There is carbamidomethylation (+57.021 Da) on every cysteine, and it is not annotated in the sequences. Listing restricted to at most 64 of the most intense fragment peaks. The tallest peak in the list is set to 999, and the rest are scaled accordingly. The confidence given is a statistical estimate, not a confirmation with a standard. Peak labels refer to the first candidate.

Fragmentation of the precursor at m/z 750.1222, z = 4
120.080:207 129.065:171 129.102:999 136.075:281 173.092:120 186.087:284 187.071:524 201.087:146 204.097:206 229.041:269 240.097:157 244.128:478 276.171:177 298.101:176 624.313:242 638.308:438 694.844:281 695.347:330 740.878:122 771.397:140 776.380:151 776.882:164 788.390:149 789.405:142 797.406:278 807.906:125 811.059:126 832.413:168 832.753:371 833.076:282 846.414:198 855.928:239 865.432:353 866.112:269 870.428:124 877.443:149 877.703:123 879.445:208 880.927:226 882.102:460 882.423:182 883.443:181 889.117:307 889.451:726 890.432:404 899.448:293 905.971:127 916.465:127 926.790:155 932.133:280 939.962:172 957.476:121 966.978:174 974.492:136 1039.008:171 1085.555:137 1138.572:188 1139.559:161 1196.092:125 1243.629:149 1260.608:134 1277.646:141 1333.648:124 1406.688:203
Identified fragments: {"immonium F": 120.080, "immonium Y": 136.075, "y2-H2O": 186.087, "y2-NH3": 187.071, "y2": 204.097, "b2": 276.171, "b11++": 638.308, "b12++": 694.844, "y13++": 695.347, "b13++": 776.380, "b13++ M+1": 776.882, "y7": 788.390, "b21+++": 789.405, "b22+++": 832.413, "b22+++ M+1": 832.753, "b15-H2O++": 846.414, "b23+++": 865.432, "y24+++": 870.428, "b24+++": 889.117, "b24+++ M+1": 889.451, "b16-NH3++": 890.432, "b25+++": 932.133, "b17-NH3++": 939.962, "y9-NH3": 957.476, "y9": 974.492, "b10": 1138.572}
Candidate: KFIEAGQYNSHLYGTSVQSVREVAEQG
How sure: very high
Modifications: none
Formula: C131H201N37O44
Precursor error: -1.0 ppm
Backbone bonds with an ion: 14 of 26
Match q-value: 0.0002
Protein: Disks large homolog 4 (DLG4, P78352)
Residues: 597-623
Species: Homo sapiens
Stretches of unproven order: K1-F2, E4-S10, T15-Q18, S19-V20, Q26-G27

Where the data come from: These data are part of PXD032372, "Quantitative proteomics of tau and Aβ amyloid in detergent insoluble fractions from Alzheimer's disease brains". Species: Homo sapiens. Digestion protease: Lys-N. Fragmentation: HCD; instrument: Orbitrap Eclipse.